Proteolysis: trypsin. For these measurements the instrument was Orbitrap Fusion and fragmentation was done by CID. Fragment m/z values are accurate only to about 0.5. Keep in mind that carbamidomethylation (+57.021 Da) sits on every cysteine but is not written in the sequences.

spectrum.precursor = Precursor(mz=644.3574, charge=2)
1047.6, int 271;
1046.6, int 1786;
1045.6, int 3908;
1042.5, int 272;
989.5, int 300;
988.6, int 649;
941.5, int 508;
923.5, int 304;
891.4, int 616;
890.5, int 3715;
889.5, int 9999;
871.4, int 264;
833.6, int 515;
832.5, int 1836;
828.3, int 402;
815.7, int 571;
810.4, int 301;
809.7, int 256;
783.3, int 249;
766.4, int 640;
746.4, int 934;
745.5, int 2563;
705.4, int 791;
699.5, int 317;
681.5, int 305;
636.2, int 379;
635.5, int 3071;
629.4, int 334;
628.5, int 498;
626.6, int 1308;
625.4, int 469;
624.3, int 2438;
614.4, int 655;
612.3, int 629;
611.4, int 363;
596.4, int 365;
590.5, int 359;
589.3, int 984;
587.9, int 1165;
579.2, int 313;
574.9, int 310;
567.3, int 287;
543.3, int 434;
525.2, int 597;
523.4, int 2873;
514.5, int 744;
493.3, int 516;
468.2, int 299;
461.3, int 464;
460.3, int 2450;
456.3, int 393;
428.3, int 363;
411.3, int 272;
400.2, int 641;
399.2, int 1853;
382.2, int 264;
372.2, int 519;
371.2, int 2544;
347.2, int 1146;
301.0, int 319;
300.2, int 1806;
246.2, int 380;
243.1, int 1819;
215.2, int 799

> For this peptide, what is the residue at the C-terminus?
Arginine (R).

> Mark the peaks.
a2 (215.2), b2 (243.1), y2 (246.2), b3 (300.2), y3 (347.2), a4 (371.2), b4 (399.2), b4 M+1 (400.2), a5 (428.3), b5 (456.3), y4 (460.3), y4 M+1 (461.3), y11²⁺ (523.4), b6-H2O (525.2), b6 (543.3), y12²⁺ (587.9), y5 (589.3), a7 (614.4), b7-H2O (624.3), b7-H2O M+1 (625.4), precursor-H2O²⁺ (635.5), b8 (699.5), y7 (745.5), y7 M+1 (746.4), b9-H2O (810.4), b9 (828.3), y8 (832.5), y8 M+1 (833.6), y9-H2O (871.4), y9 (889.5), y9 M+1 (890.5), b10-H2O (923.5), b10 (941.5), y10 (988.6), y10 M+1 (989.5), b11 (1042.5), y11 (1045.6), y11 M+1 (1046.6)

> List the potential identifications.
IEGVGSVGEITAR
Confidence: secure, 99%

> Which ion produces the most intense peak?
m/z 889.5 is assigned as y9, that is, the last 9 residues (GSVGEITAR), charge 1+.